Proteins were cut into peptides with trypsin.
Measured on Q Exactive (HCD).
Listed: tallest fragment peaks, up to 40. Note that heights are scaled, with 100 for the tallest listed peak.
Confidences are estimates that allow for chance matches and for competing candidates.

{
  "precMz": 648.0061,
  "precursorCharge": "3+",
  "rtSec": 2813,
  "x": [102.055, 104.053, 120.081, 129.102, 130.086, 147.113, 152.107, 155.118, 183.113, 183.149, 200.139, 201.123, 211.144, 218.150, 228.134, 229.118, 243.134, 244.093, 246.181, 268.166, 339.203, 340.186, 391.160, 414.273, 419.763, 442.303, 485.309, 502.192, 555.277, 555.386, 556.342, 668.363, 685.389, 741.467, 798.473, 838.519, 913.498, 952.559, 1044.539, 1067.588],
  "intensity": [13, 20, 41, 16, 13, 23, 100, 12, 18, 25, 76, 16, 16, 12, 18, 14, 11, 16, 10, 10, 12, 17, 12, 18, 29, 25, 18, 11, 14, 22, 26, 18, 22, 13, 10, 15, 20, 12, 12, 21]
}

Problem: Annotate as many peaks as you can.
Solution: y1 at 147.113, y2 at 246.181, y3 at 442.303, y4 at 555.386, y5 at 741.467, y6 at 838.519, y6(2+) at 419.763, y8 at 952.559, y9 at 1067.588, y1-18 at 129.102, y1-17 at 130.086, b5-18 at 502.192, a1 at 102.055, internal GGE at 244.093, internal EFGG at 391.160, Imm-F at 120.081

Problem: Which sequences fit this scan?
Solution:
1. EEFGGELIDGGPWLK(+68.03)VK (confidence 0.99)

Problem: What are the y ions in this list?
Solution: y1, y2, y3, y4, y5, y6, y8 and y9.